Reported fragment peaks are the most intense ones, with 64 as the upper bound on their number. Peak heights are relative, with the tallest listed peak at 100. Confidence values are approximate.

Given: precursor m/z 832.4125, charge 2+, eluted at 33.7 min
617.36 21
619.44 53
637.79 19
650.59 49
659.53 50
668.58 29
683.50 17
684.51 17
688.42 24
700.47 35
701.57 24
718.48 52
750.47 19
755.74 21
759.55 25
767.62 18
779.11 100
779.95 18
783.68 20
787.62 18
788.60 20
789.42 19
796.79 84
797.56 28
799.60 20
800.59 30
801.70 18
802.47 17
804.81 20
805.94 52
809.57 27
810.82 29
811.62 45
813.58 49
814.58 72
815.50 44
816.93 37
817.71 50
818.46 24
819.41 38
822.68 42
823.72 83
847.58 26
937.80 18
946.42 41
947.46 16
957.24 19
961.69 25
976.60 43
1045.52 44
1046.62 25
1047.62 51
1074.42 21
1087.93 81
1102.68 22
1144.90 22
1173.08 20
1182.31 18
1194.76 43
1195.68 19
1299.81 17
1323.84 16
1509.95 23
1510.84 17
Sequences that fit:
1. [+26.0157]-KGEEFAEEVGNTISK, leaning, 80%
Annotated peaks: 823.72 = parent-H2O++, 619.44 = y6, 718.48 = y7, 1047.62 = y10, 659.53 = b12++, 1045.52 = b9, 1194.76 = y11, 976.60 = y9, 946.42 = b8, 847.58 = y8, 1046.62 = b9 13C, 759.55 = b14++, 688.42 = b6, 1102.68 = b10, 617.36 = b5, 1195.68 = y11 13C, 947.46 = b8 13C, 1323.84 = y12

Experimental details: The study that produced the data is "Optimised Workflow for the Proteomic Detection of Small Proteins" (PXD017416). Sample species: Bacillus subtilis subsp. subtilis str. 168. Recorded for this sample: strain: 168 trp+; material: cells (intracellular proteins); extract: Lys-C digest; method: LTQ Orbitrap Elite, CID. The data were collected using CID fragmentation. Expect fragment mass errors of up to 0.5 m/z.